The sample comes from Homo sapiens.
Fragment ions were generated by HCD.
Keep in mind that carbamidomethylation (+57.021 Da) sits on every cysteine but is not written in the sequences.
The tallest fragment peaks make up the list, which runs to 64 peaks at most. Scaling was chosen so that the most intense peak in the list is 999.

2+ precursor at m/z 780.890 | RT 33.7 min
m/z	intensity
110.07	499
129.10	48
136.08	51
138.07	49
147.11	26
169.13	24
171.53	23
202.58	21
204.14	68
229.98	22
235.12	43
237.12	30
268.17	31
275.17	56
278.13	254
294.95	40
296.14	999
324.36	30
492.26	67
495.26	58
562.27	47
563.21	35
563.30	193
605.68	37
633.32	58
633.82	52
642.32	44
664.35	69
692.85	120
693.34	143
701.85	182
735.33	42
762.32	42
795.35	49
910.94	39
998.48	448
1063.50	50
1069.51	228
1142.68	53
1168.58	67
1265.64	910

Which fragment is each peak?
110.07 imm H, 129.10 y1-H2O, 136.08 imm Y, 147.11 y1, 204.14 y2, 235.12 int. HP, 268.17 int. PVA, 275.17 y3, 278.13 b3-H2O, 296.14 b3, 492.26 b5, 495.26 y5, 562.27 b11 2+, 563.30 b6, 633.32 y12 2+, 642.32 y6, 693.34 y13-NH3 2+, 701.85 y13 2+, 998.48 y9, 1069.51 y10, 1168.58 y11, 1265.64 y12

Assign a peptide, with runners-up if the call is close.
SAHPVAPQMFGYAGK (secure)

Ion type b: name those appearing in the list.
b3, b5, b6 and b11.

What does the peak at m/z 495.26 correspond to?
The signal at m/z 495.26 corresponds to y5, namely the last 5 residues (GYAGK), charge 1+.

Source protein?
Sterol carrier protein 2 (SCP2, P22307), residues 154 to 168.